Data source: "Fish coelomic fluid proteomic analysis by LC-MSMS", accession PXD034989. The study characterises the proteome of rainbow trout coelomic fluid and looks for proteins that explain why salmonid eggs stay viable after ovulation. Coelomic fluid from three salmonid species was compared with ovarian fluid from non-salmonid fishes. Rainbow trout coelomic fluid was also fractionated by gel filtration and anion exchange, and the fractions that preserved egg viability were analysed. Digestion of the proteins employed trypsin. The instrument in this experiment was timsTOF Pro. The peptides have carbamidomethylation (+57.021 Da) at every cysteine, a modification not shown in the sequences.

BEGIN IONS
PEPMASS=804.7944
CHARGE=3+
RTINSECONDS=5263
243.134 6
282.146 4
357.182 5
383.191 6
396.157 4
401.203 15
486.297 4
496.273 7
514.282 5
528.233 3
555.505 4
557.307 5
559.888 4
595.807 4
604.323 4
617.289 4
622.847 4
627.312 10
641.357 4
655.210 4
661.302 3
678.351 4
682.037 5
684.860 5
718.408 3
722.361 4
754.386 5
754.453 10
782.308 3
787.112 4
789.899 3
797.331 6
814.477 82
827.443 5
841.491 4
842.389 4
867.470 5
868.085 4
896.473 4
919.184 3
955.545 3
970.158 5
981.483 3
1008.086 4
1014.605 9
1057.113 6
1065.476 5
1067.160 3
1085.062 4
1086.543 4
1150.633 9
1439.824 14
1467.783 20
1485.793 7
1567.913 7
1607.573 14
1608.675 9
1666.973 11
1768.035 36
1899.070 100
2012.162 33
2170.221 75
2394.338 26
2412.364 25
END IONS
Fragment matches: [(1899.070, "y18"), (814.477, "y7"), (2170.221, "y21"), (1768.035, "y17"), (2012.162, "y19"), (2412.364, "precursor"), (1467.783, "b15-H2O"), (401.203, "b4"), (1439.824, "y14"), (1666.973, "y16"), (627.312, "b6-H2O"), (1014.605, "y9"), (1485.793, "b15"), (1567.913, "y15"), (496.273, "b5-H2O"), (243.134, "b2"), (383.191, "b4-H2O"), (1057.113, "y20 2+"), (827.443, "b8-H2O"), (514.282, "b5"), (282.146, "b3-H2O")]
Possible identities: {"LEGTIMTVKPGASLSLPVLNFPK": "99%"}
Chemical formula: C111H186N26O31S
Mass error: +4.8 ppm
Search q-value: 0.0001